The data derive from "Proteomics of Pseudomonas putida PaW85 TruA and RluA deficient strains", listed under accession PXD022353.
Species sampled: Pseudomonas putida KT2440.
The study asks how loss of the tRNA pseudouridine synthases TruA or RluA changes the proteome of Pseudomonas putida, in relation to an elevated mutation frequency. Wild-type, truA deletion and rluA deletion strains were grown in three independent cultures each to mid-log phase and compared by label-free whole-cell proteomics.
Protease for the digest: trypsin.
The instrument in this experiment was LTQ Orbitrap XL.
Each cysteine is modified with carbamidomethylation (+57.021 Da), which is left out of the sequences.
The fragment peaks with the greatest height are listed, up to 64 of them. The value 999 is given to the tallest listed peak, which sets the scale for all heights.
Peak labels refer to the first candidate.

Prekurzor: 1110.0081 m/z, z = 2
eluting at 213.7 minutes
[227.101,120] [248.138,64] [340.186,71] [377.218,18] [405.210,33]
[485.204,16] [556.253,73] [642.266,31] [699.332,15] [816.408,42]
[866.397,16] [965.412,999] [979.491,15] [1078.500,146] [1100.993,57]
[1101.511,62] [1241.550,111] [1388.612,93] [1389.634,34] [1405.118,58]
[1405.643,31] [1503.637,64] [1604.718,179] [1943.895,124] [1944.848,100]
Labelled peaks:
internal-PE 227.101
a2 248.138
internal-PEI 340.186
b4-NH3 485.204
y5 642.266
b6-NH3 699.332
y8 965.412
y9 1078.500
prec-H2O^2+ 1100.993
prec-NH3^2+ 1101.511
y10 1241.550
y11 1388.612
y12 1503.637
y13 1604.718
y16 1943.895
Proposed peptide: QFPEITDFYLPPEGCSYR, 90%
Molecular formula: C102H143N23O31S | Monoisotopic mass: 2218.0041 Da | Matched intensity: 84% | Backbone bonds with an ion: 8 of 17 | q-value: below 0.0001 | Taxon: Pseudomonas putida | Precursor neutral mass: 2218.002 Da | Residues the ladder does not order: Q1-F2, P3-I5, P11-E13, G14-R18